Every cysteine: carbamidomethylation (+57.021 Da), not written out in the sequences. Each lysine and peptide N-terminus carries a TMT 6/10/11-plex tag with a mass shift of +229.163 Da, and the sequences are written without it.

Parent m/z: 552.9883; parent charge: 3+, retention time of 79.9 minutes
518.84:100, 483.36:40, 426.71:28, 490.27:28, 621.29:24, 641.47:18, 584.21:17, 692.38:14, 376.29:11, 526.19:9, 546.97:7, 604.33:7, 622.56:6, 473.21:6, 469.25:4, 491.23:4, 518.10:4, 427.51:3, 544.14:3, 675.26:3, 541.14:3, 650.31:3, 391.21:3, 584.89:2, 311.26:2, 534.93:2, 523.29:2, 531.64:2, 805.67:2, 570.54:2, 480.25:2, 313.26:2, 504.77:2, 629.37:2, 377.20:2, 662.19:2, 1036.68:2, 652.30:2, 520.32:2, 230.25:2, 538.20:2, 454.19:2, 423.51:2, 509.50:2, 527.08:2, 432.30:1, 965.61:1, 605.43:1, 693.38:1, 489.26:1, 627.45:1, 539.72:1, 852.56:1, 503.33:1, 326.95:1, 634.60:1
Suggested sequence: SHVVEALAMNK
Match confidence: very high, 99%
Theoretical neutral mass: 1655.9435 Da
Mass error: -0.2 ppm
Bonds covered: 6 of 10
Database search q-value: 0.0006
Neutral mass: 1655.943 Da
Order not shown by the fragments: S1-E5
Explained peaks: y1 = 376.29, y2 = 490.27, y3 = 621.29, y3++ = 311.26, y4 = 692.38, b5++ = 391.21, b6++ = 426.71, b7++ = 483.36, b8++ = 518.84, b9++ = 584.21, b10++ = 641.47, y2-NH3 = 473.21, y3-NH3 = 604.33, y4-NH3 = 675.26, precursor-H2O+++ = 546.97, y1 13C = 377.20, y2 13C = 491.23, y3-NH3 13C = 605.43, y4 13C = 693.38

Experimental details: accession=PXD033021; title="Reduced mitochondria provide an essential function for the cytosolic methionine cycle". The sample is from Paratrimastix pyriformis. Conditions of this sample: material: cells; tmt channels: differential centrifugation subcellular fractions (LOPIT). Proteins were proteolysed with trypsin. The instrument was Orbitrap Fusion, and the fragmentation method was CID. The fragment scans are low resolution (about ±0.5 m/z).